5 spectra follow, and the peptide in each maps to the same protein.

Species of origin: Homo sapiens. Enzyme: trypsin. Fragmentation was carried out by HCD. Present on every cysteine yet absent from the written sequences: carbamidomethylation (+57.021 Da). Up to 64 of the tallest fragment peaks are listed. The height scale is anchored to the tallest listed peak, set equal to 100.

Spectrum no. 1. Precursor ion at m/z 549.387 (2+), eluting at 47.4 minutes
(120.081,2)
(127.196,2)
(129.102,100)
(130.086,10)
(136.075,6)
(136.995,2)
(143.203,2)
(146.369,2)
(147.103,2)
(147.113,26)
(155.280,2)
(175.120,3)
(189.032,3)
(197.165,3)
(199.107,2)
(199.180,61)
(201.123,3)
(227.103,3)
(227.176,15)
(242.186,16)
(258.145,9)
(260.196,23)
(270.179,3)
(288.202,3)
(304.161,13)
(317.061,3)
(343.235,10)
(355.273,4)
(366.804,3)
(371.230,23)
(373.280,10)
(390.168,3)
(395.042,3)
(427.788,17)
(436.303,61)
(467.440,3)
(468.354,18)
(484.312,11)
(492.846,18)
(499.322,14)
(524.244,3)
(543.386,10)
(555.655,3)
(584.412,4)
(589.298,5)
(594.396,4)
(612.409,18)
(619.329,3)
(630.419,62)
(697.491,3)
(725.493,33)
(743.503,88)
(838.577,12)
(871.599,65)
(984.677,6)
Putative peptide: LLKISGIILK - 0.99
Fragment assignments:
y1+: 147.11
y2+: 260.20
y3+: 373.28
y5+: 543.39
y6+: 630.42
y7+: 743.50
y8+: 871.60
y8++: 436.30
y9+: 984.68
y9++: 492.85
b2+: 227.18
b3+: 355.27
b4+: 468.35
b6+: 612.41
b7+: 725.49
b8+: 838.58
y1-H2O+: 129.10
y1-NH3+: 130.09
y2-H2O+: 242.19
y8-NH3++: 427.79
b6-H2O+: 594.40
a2+: 199.18
a6+: 584.41
int(IS): 201.12
int(ISG): 258.15
int(ISGI): 371.23

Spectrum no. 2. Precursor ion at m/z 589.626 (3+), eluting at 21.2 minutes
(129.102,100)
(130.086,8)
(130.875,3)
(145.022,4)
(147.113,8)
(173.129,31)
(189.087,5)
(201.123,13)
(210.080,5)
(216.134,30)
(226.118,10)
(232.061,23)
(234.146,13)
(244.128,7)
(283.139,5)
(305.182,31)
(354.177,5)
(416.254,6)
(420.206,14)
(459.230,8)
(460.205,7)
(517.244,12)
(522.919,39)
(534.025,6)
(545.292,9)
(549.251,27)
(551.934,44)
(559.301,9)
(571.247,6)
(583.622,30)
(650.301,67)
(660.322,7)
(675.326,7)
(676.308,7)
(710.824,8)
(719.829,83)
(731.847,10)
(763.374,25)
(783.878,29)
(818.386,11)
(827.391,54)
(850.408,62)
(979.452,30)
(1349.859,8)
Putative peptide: LSKSEDKESLTEDASK - 0.99
Fragment assignments:
y1+: 147.11
y2+: 234.15
y3+: 305.18
y4+: 420.21
y5+: 549.25
y6+: 650.30
y7+: 763.37
y8+: 850.41
y9+: 979.45
y12++: 676.31
y13++: 719.83
y14++: 783.88
y14+++: 522.92
y15++: 827.39
y15+++: 551.93
b2+: 201.12
b4+: 416.25
b5+: 545.29
b6+: 660.32
b8++: 459.23
b10++: 559.30
b13++: 731.85
y1-H2O+: 129.10
y1-NH3+: 130.09
y2-H2O+: 216.13
y13-H2O++: 710.82
y15-H2O++: 818.39
a2+: 173.13
precursor-H2O+++: 583.62
int(DK): 244.13
int(KSED): 460.21

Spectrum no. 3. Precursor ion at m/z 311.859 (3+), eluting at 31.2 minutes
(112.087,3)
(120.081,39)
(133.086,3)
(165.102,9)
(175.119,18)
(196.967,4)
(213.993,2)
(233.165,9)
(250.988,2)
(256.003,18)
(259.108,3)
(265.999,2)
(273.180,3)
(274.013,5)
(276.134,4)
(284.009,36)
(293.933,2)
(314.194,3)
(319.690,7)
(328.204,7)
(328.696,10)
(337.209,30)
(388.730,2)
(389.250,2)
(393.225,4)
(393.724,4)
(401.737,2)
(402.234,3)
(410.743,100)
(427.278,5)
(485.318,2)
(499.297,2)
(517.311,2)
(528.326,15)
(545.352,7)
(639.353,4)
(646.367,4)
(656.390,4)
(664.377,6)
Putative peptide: LFQTLRR - 0.99
Fragment assignments:
y1+: 175.12
y4+: 545.35
y4++: 273.18
y5++: 337.21
y6++: 410.74
y2-NH3+: 314.19
y3-NH3+: 427.28
y4-NH3+: 528.33
y5-NH3+: 656.39
y5-H2O++: 328.20
y5-NH3++: 328.70
y6-H2O++: 401.74
y6-NH3++: 402.23
a2+: 233.17
int(FQ): 276.13
int(QTLR): 499.30
imm. R-NH3: 112.09
imm. F: 120.08

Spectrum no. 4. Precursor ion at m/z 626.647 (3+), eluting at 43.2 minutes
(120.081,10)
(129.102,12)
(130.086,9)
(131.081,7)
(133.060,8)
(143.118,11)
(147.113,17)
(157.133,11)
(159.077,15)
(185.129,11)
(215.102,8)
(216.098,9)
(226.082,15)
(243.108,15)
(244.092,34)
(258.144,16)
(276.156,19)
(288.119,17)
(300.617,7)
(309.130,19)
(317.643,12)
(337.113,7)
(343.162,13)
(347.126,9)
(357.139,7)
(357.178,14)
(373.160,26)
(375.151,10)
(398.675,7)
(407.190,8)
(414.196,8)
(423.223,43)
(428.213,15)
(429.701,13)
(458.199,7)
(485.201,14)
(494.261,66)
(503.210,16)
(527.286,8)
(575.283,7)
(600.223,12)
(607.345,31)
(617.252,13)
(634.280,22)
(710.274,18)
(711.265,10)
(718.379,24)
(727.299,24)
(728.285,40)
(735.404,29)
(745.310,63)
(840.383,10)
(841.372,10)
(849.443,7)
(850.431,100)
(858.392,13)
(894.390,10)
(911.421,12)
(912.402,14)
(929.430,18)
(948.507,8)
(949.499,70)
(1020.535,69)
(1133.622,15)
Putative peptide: TGESQNQLAVDQIAFQ(deam)K - 0.99
Fragment assignments:
y1+: 147.11
y2+: 276.16
y3+: 423.22
y4+: 494.26
y5+: 607.35
y6+: 735.40
y7+: 850.43
y8+: 949.50
y9+: 1020.54
y10+: 1133.62
b2+: 159.08
b3+: 288.12
b4+: 375.15
b5+: 503.21
b6+: 617.25
b7+: 745.31
b8+: 858.39
b9+: 929.43
y1-H2O+: 129.10
y1-NH3+: 130.09
y2-H2O+: 258.14
y6-NH3+: 718.38
b4-H2O+: 357.14
b5-H2O+: 485.20
b6-NH3+: 600.22
b7-H2O+: 727.30
b7-NH3+: 728.29
b8-H2O+: 840.38
b8-NH3+: 841.37
b9-H2O+: 911.42
b9-NH3+: 912.40
a2+: 131.08
int(LA-CO): 157.13
int(LA): 185.13
int(VD): 215.10
int(SQ): 216.10
int(QN): 243.11
int(DQ): 244.09
int(VDQ): 343.16
int(DQI): 357.18
int(AVDQ): 414.20
int(DQIA): 428.21
int(SQNQ): 458.20
imm. F: 120.08

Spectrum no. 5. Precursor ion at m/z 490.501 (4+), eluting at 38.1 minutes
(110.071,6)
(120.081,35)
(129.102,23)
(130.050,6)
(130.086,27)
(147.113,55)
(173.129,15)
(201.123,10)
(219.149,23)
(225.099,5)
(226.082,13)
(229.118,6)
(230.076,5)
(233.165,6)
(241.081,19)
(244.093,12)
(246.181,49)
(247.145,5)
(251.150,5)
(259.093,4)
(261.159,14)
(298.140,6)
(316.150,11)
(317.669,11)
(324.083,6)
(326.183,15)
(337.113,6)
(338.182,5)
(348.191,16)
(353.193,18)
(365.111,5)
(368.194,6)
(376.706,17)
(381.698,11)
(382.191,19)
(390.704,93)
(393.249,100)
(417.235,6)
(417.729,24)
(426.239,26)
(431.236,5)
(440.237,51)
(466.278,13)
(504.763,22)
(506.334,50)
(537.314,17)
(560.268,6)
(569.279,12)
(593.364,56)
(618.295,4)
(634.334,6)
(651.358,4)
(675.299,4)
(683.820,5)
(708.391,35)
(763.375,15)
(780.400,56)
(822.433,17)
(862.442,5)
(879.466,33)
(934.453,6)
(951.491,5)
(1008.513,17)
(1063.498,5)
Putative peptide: KSHIANEVEENDSIFVK - 0.99
Fragment assignments:
y1+: 147.11
y2+: 246.18
y3+: 393.25
y4+: 506.33
y5+: 593.36
y6+: 708.39
y7+: 822.43
b3+: 353.19
b4+: 466.28
b5+: 537.31
b6+: 651.36
b6++: 326.18
b7+: 780.40
b7++: 390.70
b8+: 879.47
b8++: 440.24
b9+: 1008.51
b9++: 504.76
b10++: 569.28
b12++: 683.82
y1-H2O+: 129.10
y1-NH3+: 130.09
y8-NH3+: 934.45
y9-NH3+: 1063.50
b6-NH3+: 634.33
b6-NH3++: 317.67
b7-NH3+: 763.38
b7-H2O++: 381.70
b7-NH3++: 382.19
b8-NH3+: 862.44
b8-H2O++: 431.24
b12-NH3++: 675.30
int(SI-CO): 173.13
int(SI): 201.12
int(FV-CO): 219.15
int(SH): 225.10
int(NE-H2O): 226.08
int(EV): 229.12
int(ND): 230.08
int(IF-CO): 233.17
int(EE-H2O): 241.08
int(NE): 244.09
int(FV): 247.15
int(HI): 251.15
int(EE): 259.09
int(IF): 261.16
int(DSI-H2O): 298.14
int(DSI): 316.15
int(SHI): 338.18
int(SIF): 348.19
imm. H: 110.07
imm. F: 120.08

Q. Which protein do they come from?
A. Fanconi anemia group D2 protein (FANCD2, Q9BXW9).

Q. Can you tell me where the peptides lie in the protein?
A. LSKSEDKESLTEDASK (7-22), KSHIANEVEENDSIFVK (34-50), LLKISGIILK (51-60), TGESQNQLAVDQIAFQK (61-77), LFQTLRR (79-85).

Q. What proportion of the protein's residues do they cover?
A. 5% of the sequence (67 out of 1451 residues).